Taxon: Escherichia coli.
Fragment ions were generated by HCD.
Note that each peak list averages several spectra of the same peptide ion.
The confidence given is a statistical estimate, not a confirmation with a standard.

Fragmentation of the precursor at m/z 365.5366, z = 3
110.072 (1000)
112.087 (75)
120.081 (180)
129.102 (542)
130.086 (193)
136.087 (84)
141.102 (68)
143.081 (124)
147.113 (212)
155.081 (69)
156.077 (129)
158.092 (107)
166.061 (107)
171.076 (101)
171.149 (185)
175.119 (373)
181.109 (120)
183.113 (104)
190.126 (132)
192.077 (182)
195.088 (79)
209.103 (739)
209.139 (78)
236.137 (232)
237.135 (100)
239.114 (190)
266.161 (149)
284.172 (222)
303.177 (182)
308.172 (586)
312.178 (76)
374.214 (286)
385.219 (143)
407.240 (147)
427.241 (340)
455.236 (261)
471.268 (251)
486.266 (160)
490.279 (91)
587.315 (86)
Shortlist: {"AHVVTTTTHK": "almost certain"}
Explained intensity: 56%
Backbone bonds with an ion: 8 of 9
Protein match: Serine hydroxymethyltransferase (glyA, P0A825)
Protein's organism: Escherichia coli
Order not shown by the fragments: A1-H2
Peak identities:
  110.072 immonium H
  209.103 b2
  308.172 b3
  129.102 y1-H2O
  284.172 y2
  147.113 y1
  130.086 y1-NH3
  239.114 int. TH
  486.266 y4
  266.161 y2-H2O
  407.240 b4
  385.219 y3
  181.109 a2
  237.135 int. HV
  490.279 b5-H2O
  587.315 y5
  209.139 int. HV-CO